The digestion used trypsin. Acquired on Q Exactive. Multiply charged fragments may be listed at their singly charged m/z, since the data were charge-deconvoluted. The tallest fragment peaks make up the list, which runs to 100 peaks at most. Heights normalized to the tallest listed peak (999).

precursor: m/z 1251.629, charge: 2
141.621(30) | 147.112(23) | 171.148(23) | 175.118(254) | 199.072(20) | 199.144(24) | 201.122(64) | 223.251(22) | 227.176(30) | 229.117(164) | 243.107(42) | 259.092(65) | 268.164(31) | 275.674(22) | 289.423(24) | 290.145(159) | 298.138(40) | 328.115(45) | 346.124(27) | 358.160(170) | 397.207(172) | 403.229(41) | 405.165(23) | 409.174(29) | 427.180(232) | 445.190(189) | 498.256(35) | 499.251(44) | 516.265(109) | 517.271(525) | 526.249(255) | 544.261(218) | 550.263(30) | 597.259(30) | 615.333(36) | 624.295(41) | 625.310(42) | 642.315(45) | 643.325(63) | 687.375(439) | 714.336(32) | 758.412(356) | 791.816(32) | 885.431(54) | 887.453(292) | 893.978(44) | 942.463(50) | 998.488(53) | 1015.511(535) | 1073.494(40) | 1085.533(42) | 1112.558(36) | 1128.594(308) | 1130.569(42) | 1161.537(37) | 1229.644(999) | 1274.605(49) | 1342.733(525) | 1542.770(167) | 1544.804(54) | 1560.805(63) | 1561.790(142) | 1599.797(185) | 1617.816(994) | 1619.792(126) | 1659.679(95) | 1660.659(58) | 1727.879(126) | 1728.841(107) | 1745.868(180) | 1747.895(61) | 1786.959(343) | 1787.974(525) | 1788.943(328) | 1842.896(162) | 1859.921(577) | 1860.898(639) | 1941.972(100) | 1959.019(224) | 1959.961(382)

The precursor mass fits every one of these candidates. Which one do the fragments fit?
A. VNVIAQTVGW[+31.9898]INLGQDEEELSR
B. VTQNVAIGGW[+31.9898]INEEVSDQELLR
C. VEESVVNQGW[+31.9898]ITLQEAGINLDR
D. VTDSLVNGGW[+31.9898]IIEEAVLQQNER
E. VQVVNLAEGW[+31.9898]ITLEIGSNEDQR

Pick C, VEESVVNQGW[+31.9898]ITLQEAGINLDR. Matched fragment ions of the b and y series: 1 for A, 2 for B, 22 for C, 5 for D and 1 for E.

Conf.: 0.90
Fragment matches:
m/z 1229.644: y11+
m/z 1617.816: y14+
m/z 1859.921: y16+
m/z 1015.511: y9+
m/z 517.271: y4+
m/z 1342.733: y12+
m/z 687.375: y6+
m/z 758.412: y7+
m/z 1128.594: y10+
m/z 887.453: y8+
m/z 526.249: b5-H2O+
m/z 175.118: y1+
m/z 427.180: b4-H2O+
m/z 544.261: b5+
m/z 445.190: b4+
m/z 1599.797: y14-H2O+
m/z 1745.868: y15+
m/z 358.160: b3+
m/z 1542.770: y13-H2O+
m/z 229.117: b2+
m/z 1842.896: y16-NH3+
m/z 290.145: y2+
m/z 1727.879: y15-H2O+
m/z 516.265: a5+
m/z 1728.841: y15-NH3+
m/z 1941.972: y17-NH3+
m/z 259.092: internal-EE
m/z 201.122: a2+
m/z 1560.805: y13+
m/z 643.325: b6+
m/z 885.431: b8+
m/z 998.488: y9-NH3+
m/z 328.115: internal-EES-H2O
m/z 625.310: b6-H2O+
m/z 243.107: internal-NQ
m/z 403.229: y3+
m/z 615.333: y11++
m/z 346.124: internal-EES
m/z 199.144: internal-VV
m/z 171.148: internal-VV-CO